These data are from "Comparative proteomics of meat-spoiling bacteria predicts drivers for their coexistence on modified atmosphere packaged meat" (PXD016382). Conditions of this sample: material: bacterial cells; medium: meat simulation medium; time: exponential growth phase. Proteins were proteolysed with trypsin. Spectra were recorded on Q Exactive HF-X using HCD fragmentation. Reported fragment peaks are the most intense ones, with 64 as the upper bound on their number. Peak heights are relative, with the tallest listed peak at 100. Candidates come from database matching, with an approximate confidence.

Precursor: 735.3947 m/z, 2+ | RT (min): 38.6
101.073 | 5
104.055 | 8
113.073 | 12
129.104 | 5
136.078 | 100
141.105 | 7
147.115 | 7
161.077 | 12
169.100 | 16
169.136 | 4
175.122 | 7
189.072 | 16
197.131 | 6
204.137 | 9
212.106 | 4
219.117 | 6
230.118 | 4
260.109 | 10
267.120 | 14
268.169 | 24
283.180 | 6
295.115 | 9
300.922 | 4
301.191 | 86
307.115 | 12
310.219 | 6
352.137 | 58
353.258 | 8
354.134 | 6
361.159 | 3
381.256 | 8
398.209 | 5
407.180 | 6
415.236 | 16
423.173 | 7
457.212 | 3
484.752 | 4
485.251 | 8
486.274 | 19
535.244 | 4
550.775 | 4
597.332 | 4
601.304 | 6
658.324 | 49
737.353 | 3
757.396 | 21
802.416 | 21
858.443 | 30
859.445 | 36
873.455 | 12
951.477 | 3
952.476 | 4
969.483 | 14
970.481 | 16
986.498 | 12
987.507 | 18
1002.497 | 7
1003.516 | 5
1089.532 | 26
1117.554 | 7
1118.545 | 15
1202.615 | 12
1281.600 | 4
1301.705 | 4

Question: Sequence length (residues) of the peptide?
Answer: The peptide has 14 residues.

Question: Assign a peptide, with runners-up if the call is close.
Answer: APVISEAPQSVTDR (firm, 99%)

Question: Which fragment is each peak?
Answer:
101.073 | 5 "Q immonium"
104.055 | 8 "?"
113.073 | 12 "?"
129.104 | 5 "?"
136.078 | 100 "?"
141.105 | 7 "a2"
147.115 | 7 "?"
161.077 | 12 "?"
169.100 | 16 "b2"
169.136 | 4 "?"
175.122 | 7 "y1"
189.072 | 16 "?"
197.131 | 6 "?"
204.137 | 9 "?"
212.106 | 4 "?"
219.117 | 6 "?"
230.118 | 4 "?"
260.109 | 10 "?"
267.120 | 14 "?"
268.169 | 24 "b3"
283.180 | 6 "?"
295.115 | 9 "?"
300.922 | 4 "?"
301.191 | 86 "?"
307.115 | 12 "?"
310.219 | 6 "?"
352.137 | 58 "?"
353.258 | 8 "a4"
354.134 | 6 "?"
361.159 | 3 "?"
381.256 | 8 "b4"
398.209 | 5 "?"
407.180 | 6 "?"
415.236 | 16 "?"
423.173 | 7 "?"
457.212 | 3 "?"
484.752 | 4 "?"
485.251 | 8 "?"
486.274 | 19 "?"
535.244 | 4 "?"
550.775 | 4 "?"
597.332 | 4 "b6"
601.304 | 6 "?"
658.324 | 49 "?"
737.353 | 3 "?"
757.396 | 21 "?"
802.416 | 21 "y7"
858.443 | 30 "?"
859.445 | 36 "?"
873.455 | 12 "y8"
951.477 | 3 "?"
952.476 | 4 "?"
969.483 | 14 "?"
970.481 | 16 "?"
986.498 | 12 "?"
987.507 | 18 "?"
1002.497 | 7 "y9"
1003.516 | 5 "?"
1089.532 | 26 "y10"
1117.554 | 7 "?"
1118.545 | 15 "?"
1202.615 | 12 "y11"
1281.600 | 4 "?"
1301.705 | 4 "?"
Further peaks fit a co-eluting peptide: GMYMQTVGDANPGK [z=2] - 147.115 = y1 | 189.072 = b2 | 204.137 = y2 | 301.191 = y3 | 352.137 = b3 | 415.236 = y4 | 486.274 = y5 | 601.304 = y6 | 658.324 = y7 | 757.396 = y8 | 858.443 = y9 | 986.498 = y10